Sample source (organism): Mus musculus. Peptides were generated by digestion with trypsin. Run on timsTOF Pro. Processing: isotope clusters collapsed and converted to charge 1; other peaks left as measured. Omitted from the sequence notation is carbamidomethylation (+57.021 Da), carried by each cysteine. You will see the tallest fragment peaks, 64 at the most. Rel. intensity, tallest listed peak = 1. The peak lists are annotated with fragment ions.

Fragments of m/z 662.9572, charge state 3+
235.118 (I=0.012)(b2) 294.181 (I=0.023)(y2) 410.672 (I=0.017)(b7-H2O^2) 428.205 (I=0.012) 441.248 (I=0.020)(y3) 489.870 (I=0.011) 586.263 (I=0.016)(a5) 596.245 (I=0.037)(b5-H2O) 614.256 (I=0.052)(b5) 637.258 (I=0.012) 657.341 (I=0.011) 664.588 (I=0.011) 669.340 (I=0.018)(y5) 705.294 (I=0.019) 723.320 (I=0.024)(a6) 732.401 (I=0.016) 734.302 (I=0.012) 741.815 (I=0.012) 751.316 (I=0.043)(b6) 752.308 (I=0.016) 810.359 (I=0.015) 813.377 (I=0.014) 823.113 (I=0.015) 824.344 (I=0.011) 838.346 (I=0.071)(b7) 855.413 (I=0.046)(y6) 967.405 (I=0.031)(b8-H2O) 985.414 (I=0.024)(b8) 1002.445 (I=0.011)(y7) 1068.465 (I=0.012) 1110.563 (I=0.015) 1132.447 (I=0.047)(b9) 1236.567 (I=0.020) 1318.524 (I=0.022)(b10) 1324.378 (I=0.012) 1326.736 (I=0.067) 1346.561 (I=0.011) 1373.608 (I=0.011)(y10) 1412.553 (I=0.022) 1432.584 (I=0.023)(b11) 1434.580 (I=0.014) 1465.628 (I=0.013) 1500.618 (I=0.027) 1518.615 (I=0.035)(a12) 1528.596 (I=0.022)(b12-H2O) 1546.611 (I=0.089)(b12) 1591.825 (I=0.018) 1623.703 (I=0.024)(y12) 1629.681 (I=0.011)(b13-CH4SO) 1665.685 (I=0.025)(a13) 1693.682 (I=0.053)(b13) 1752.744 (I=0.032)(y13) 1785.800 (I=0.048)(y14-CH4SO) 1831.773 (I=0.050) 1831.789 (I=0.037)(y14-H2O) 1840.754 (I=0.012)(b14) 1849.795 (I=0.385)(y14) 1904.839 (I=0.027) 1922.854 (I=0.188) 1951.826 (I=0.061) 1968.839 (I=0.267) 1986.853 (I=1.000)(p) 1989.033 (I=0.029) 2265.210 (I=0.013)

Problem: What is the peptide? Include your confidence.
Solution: HPESYHSFM[Oxidation]WNNFFK - 99%

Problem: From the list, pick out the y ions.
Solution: y2, y3, y5, y6, y7, y10, y12, y13 and y14.

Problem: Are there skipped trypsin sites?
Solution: Zero missed sites.

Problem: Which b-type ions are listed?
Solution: b2, b5, b6, b7, b8, b9, b10, b11, b12, b13 and b14.